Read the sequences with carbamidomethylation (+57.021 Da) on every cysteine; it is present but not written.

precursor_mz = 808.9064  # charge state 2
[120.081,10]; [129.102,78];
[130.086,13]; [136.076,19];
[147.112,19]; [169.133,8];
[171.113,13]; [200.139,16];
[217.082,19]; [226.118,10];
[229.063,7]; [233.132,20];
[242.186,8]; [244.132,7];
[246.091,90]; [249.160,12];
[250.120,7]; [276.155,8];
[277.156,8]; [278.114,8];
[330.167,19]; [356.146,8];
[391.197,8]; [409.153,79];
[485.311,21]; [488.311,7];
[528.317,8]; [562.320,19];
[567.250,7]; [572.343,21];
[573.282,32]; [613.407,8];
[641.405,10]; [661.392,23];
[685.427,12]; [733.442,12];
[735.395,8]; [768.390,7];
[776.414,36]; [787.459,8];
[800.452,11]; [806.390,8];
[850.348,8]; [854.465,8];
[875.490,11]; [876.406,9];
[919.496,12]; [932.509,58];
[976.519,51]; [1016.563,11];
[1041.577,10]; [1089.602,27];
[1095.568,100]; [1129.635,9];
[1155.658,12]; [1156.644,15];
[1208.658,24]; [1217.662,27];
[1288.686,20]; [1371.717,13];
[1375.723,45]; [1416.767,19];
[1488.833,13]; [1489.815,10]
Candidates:
#1 MNYIYGVDVGGTTVK, 0.99
Modifications: none; Formula: C72H113N17O23S; Monoisotopic mass: 1615.7916 Da; Share of listed intensity explained: 50%; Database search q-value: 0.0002; Source protein: Glucokinase (ANACAC_00636, B0MAR0); Protein positions: 1-15; Species: Anaerostipes caccae; Stretches of unproven order: M1-N2, G10-V14
Marked peaks:
147.112  y1+
562.320  y6+
661.392  y7+
776.414  y8+
875.490  y9+
932.509  y10+
1095.568  y11+
1208.658  y12+
1371.717  y13+
246.091  b2+
409.153  b3+
129.102  y1-H2O+
130.086  y1-NH3+
229.063  b2-NH3+
249.160  internal-YI-CO
250.120  internal-NY-CO
277.156  internal-YI
278.114  internal-NY
391.197  internal-NYI
136.076  imm(Y)

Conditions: The study's record names Anaerostipes caccae and Pseudoramibacter alactolyticus. Conditions of this sample: material: cells; time: mid-exponential phase. The protein sample was treated with trypsin for digestion. Tandem mass spectra were obtained on Q Exactive by means of HCD fragmentation.